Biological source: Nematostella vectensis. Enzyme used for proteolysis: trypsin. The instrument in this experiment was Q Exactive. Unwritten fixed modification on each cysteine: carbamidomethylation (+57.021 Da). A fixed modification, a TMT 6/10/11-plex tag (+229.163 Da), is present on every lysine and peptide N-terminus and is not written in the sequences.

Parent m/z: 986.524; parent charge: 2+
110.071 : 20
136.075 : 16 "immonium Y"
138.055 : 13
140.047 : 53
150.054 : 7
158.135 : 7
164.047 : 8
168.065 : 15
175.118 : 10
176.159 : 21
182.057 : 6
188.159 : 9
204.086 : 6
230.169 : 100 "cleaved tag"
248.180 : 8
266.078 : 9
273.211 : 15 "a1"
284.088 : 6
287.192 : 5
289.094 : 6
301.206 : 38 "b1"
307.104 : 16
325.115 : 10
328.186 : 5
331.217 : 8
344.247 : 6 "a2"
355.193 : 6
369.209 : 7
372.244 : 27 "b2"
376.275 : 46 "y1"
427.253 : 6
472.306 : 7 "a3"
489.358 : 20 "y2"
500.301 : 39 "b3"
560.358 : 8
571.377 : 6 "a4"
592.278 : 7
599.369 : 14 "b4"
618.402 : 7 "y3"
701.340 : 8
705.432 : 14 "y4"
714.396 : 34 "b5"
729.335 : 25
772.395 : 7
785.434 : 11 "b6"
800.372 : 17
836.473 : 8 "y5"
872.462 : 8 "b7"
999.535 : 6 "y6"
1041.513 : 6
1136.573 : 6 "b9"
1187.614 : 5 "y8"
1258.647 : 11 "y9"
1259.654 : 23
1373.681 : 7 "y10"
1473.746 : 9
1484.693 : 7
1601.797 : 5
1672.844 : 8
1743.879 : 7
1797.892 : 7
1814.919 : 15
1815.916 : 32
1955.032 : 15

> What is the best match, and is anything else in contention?
AAQVDASTYMSELK 99%